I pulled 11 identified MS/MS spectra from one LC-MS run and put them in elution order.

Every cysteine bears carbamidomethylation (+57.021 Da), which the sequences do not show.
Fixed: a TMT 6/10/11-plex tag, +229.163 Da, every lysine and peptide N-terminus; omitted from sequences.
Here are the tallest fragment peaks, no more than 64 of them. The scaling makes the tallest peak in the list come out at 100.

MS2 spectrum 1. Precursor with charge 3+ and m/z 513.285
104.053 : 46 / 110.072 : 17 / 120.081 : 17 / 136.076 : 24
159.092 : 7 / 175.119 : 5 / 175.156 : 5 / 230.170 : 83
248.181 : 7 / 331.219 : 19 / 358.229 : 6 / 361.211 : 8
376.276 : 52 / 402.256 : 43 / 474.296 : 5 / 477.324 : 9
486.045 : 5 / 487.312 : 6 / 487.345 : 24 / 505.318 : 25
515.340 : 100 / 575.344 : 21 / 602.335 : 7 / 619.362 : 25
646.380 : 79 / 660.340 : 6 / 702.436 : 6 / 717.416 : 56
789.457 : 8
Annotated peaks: 376.28 [y1 +K], 505.32 [y2 +E], 619.36 [y3 +N], 331.22 [b1 +T], 402.26 [b2 +A], 515.34 [b3 +I], 646.38 [b4 +M], 717.42 [b5 +A], 487.31 [y2-H2O], 602.34 [y3-NH3], 487.35 [a3], 104.05 [M immonium], 230.17 [intact tag]
Putative peptide: TAIMAAMNEK (firm, 99%)
Bonds covered: 8 of 9 | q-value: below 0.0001 | Protein: Stathmin (stmn1a, Q1RLQ1)

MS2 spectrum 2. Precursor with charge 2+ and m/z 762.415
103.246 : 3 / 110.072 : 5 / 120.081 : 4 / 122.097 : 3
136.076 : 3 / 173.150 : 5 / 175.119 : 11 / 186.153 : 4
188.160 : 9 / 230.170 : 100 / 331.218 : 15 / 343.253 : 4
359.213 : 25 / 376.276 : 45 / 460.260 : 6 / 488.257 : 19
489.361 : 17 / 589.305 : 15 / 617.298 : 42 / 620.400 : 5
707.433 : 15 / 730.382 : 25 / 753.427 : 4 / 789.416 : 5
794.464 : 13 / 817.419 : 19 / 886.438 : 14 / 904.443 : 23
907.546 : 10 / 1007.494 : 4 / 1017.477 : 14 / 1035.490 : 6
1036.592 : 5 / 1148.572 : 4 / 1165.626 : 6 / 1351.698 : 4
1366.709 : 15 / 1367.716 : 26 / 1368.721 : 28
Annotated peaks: 376.28 [y1 +K], 489.36 [y2 +L], 620.40 [y3 +M], 707.43 [y4 +S], 794.46 [y5 +S], 907.55 [y6 +L], 1036.59 [y7 +E], 1165.63 [y8 +E], 359.21 [b1 +E], 488.26 [b2 +E], 617.30 [b3 +E], 730.38 [b4 +L], 817.42 [b5 +S], 904.44 [b6 +S], 1035.49 [b7 +M], 1148.57 [b8 +L], 886.44 [b6-H2O], 1017.48 [b7-H2O], 331.22 [a1], 460.26 [a2], 589.31 [a3], 789.42 [a5], 1007.49 [a7], 230.17 [intact tag]
Putative peptide: EEELSSMLK (good, 90%)
Bonds covered: 8 of 8 | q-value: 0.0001 | Protein: Coiled-coil domain-containing protein 62 isoform X1 (ccdc62, A0AC58GJC4)

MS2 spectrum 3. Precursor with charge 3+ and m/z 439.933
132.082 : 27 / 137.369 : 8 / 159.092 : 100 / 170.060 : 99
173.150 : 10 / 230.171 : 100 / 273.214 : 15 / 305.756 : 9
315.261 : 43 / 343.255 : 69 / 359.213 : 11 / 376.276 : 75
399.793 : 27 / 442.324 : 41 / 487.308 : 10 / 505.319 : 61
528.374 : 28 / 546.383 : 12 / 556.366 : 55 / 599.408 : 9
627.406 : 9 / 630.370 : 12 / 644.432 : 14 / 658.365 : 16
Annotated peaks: 376.28 [y1 +K], 505.32 [y2 +E], 343.26 [b1 +L], 442.32 [b2 +V], 556.37 [b3 +N], 627.41 [b4 +A], 487.31 [y2-H2O], 315.26 [a1], 528.37 [a3], 599.41 [a4], 159.09 [W immonium], 230.17 [intact tag]
Putative peptide: LVNAWEK (firm, 99%)
Bonds covered: 6 of 6 | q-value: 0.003 | Protein: Apolipoprotein A-II (apoa2, B3DFP9)

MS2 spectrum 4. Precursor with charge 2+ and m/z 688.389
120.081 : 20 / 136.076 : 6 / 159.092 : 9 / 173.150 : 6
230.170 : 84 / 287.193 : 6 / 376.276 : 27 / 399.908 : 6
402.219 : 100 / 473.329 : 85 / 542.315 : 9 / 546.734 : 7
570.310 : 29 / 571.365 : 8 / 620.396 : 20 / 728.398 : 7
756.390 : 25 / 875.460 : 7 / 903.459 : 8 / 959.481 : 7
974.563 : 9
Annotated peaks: 376.28 [y1 +K], 473.33 [y2 +P], 620.40 [y3 +F], 974.56 [y6 +PAW], 287.19 [b1 +G], 402.22 [b2 +D], 570.31 [b4 +PA], 756.39 [b5 +W], 903.46 [b6 +F], 542.32 [a4], 728.40 [a5], 875.46 [a6], 120.08 [F immonium], 159.09 [W immonium], 230.17 [intact tag]
Putative peptide: GDPAWFPK (firm, 99%)
Bonds covered: 6 of 7 | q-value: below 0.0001 | Protein: Transgelin (tagln2, Q6TGT5)

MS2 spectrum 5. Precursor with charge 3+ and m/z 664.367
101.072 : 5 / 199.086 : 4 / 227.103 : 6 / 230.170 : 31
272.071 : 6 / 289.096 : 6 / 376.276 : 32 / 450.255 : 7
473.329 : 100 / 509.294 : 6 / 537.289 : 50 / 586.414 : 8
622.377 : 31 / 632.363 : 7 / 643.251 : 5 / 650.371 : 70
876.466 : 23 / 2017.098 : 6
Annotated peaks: 376.28 [y1 +K], 473.33 [y2 +P], 586.41 [y3 +L], 450.26 [b2 +GY], 537.29 [b3 +S], 650.37 [b4 +I], 876.47 [b6 +PE], 632.36 [b4-H2O], 509.29 [a3], 622.38 [a4], 227.10 [internal-PE], 289.10 [internal-CQ], 643.25 [internal-PECQQ], 101.07 [Q immonium], 230.17 [intact tag]
Putative peptide: GYSIPECQQLLPK (firm, 99%)
Bonds covered: 7 of 12 | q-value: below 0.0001 | Protein: Citrate synthase, mitochondrial (cs, Q7ZVY5)

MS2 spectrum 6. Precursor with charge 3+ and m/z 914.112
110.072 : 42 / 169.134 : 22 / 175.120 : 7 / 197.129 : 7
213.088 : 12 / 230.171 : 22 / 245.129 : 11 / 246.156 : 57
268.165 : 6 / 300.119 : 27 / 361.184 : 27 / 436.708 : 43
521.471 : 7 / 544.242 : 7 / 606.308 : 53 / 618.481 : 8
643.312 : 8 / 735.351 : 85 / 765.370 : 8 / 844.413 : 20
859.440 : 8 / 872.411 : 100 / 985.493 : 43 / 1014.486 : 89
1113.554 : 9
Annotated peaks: 175.12 [y1 +R], 246.16 [y2 +A], 361.18 [y3 +D], 1014.49 [y10], 1113.55 [y11 +V], 606.31 [b3 +FND], 735.35 [b4 +E], 872.41 [b5 +H], 436.71 [b5++], 985.49 [b6 +I], 844.41 [a5], 169.13 [internal-VP-CO], 197.13 [internal-VP], 213.09 [internal-PD], 245.13 [internal-PF], 268.17 [internal-PVA], 300.12 [internal-PDS], 544.24 [internal-PDSPF], 643.31 [internal-PDSPFV], 110.07 [H immonium], 230.17 [intact tag]
Putative peptide: FNDEHIPDSPFVVPVASPSDDAR (good, 90%)
Bonds covered: 9 of 22 | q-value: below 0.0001 | Protein: Filamin-A isoform X1 (flna, A0A8M3AYA1)

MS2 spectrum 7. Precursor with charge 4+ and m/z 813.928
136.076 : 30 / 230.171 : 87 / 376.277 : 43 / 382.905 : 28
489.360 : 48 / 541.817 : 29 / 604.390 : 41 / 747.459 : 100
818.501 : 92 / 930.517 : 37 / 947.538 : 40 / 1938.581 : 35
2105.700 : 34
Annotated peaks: 376.28 [y1 +K], 489.36 [y2 +I], 604.39 [y3 +D], 930.52 [y5 +YY], 747.46 [b5], 818.50 [b6 +A], 947.54 [b7 +E], 136.08 [Y immonium], 230.17 [intact tag]
Putative peptide: VLFGTAEAATNDDYKNPGYYDIK (good, 90%)
Bonds covered: 7 of 22 | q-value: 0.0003 | Protein: Intelectin-1 isoform X1 (itln1, A0AC58JFF1)

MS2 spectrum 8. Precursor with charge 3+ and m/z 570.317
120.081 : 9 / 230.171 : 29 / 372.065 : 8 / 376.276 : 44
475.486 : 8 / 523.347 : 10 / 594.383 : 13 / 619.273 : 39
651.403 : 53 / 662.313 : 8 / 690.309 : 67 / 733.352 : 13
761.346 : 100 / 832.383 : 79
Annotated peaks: 376.28 [y1 +K], 523.35 [y2 +F], 594.38 [y3 +A], 651.40 [y4 +G], 619.27 [b4], 690.31 [b5 +A], 761.35 [b6 +A], 832.38 [b7 +A], 662.31 [a5], 733.35 [a6], 120.08 [F immonium], 230.17 [intact tag]
Putative peptide: DCGGAAAILGAFK (firm, 99%)
Bonds covered: 8 of 12 | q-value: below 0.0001 | Protein: Aminopeptidase-like 1 (npepl1, Q561T4)

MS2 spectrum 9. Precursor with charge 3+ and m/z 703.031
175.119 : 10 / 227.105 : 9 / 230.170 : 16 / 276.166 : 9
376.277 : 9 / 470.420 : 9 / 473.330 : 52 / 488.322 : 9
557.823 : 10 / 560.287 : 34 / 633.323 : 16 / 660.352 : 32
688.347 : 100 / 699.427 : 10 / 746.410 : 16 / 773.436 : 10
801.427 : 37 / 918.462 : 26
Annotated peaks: 175.12 [y1 +R], 276.17 [y2 +T], 488.32 [y4 +VL], 918.46 [y7 +WED], 560.29 [b4], 688.35 [b5 +Q], 801.43 [b6 +L], 660.35 [a5], 773.44 [a6], 230.17 [intact tag]
Putative peptide: DASGQLVSTTWEDVLTR (good, 90%)
Bonds covered: 7 of 16 | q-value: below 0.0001 | Protein: NADH-ubiquinone oxidoreductase 75 kDa subunit, mitochondrial (ndufs1, Q5RKM2)

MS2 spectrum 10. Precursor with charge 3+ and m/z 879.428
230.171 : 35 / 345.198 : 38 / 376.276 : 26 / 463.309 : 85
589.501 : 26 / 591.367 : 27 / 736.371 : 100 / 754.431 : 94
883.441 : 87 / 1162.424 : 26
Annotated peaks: 376.28 [y1 +K], 463.31 [y2 +S], 591.37 [y3 +Q], 754.43 [y4 +Y], 345.20 [b1 +D], 736.37 [b4 +YLD], 883.44 [b5 +F], 230.17 [intact tag]
Putative peptide: DYLDFLDDDQDQGIYQSK (good, 90%)
Bonds covered: 7 of 17 | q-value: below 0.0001 | Protein: DNA replication licensing factor MCM3 (mcm3, Q5RIC5)

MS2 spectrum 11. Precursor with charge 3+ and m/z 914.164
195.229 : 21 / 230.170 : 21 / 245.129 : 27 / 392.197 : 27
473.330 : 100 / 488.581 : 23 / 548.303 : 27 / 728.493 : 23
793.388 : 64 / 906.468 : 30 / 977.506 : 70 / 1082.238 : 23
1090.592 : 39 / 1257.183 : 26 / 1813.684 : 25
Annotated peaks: 473.33 [y2 +PK], 728.49 [y5 +IAA], 548.30 [b3 +NGF], 793.39 [b5 +MN], 906.47 [b6 +L], 977.51 [b7 +A], 1090.59 [b8 +L], 245.13 [internal-PF], 392.20 [internal-PFF], 230.17 [intact tag]
Putative peptide: NGFMNLALPFFAFSEPIAAPK (good, 90%)
Bonds covered: 7 of 20 | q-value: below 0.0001 | Protein: E1 ubiquitin-activating enzyme (uba1, A0A8M2B975)

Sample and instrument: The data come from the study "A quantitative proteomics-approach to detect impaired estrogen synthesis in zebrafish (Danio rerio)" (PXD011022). Origin (species): Danio rerio. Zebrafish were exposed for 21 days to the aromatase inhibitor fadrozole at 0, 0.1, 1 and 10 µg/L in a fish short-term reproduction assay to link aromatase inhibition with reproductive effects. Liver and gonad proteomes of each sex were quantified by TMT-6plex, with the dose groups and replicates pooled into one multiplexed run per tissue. Tissue homogenized in urea/thiourea/CHAPS/TEAB; TCEP reduction, iodoacetamide alkylation, overnight trypsin digestion; TMT-6plex labelling and pooling; nanoLC gradient 5–95% acetonitrile, data-dependent acquisition on Q Exactive. Digest: trypsin. The instrument used was Q Exactive.